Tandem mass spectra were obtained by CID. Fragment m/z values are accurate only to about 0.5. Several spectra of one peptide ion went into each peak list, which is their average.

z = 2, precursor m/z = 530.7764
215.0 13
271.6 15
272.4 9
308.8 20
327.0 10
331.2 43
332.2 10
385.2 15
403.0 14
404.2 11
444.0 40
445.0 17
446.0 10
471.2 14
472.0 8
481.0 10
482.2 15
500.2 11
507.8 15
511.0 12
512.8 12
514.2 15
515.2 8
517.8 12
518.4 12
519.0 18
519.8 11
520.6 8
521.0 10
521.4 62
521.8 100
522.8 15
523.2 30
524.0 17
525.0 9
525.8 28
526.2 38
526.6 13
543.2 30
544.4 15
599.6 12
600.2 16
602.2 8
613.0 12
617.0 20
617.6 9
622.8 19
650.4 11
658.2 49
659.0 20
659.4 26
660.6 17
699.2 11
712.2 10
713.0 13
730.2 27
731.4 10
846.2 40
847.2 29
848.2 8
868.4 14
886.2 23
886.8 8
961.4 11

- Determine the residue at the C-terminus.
  R, arginine.

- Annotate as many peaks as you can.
  331.2: y3 +GVR | 444.0: y4 +L | 543.2: y5 +V | 658.2: y6 +D | 846.2: y8 +GM | 961.4: y9 +D | 215.0: b2 +VD | 403.0: b4 +GM | 617.0: b6 +DV | 730.2: b7 +L | 886.2: b9 +GV | 712.2: b7-H2O | 521.8: prec-H2O 2+

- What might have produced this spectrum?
  VDGMDVLGVR - 99%

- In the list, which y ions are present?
  y3, y4, y5, y6, y8 and y9.

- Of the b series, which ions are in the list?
  b2, b4, b6, b7 and b9.